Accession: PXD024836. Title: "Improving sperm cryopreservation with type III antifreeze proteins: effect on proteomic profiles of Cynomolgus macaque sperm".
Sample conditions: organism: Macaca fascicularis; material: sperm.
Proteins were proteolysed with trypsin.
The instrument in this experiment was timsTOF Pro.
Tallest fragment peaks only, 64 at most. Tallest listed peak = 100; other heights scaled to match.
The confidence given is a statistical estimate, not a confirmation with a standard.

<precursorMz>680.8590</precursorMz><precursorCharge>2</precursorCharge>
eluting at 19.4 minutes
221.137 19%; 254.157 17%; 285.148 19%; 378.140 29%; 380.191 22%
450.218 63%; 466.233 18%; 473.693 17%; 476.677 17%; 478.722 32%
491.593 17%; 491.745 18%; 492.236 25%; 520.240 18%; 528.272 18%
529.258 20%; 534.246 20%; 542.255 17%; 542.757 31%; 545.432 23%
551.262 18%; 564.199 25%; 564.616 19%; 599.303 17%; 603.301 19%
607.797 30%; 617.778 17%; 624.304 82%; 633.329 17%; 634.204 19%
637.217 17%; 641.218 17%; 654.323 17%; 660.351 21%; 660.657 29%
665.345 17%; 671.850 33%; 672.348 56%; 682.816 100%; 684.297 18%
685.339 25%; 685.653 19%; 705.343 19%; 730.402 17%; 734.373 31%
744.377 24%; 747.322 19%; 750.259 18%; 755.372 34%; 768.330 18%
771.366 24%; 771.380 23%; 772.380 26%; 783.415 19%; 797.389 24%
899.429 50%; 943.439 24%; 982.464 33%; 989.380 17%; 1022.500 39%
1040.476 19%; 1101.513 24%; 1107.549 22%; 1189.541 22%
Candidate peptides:
- PRPDTGFQTTIK [99%]
Elemental formula: C60H97N17O19 | Calculated mass: 1359.7147 Da | Share of listed intensity explained: 34% | Bond coverage: 7 of 11 | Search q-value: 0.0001 | Precursor neutral mass: 1359.703 Da | Termini: one end was not made by the enzyme
Peak identities: 624.304 is b6, 450.218 is b8(2+), 672.348 is precursor-17(2+), 899.429 is b8, 671.850 is precursor-18(2+), 982.464 is b9-18, 542.757 is b10-17(2+), 607.797 is b11(2+), 492.236 is b9-17(2+), 1101.513 is b10, 771.380 is b7, 1107.549 is y10, 466.233 is b4, 551.262 is b10(2+), 254.157 is b2, 542.255 is b10-18(2+), 599.303 is b11-17(2+)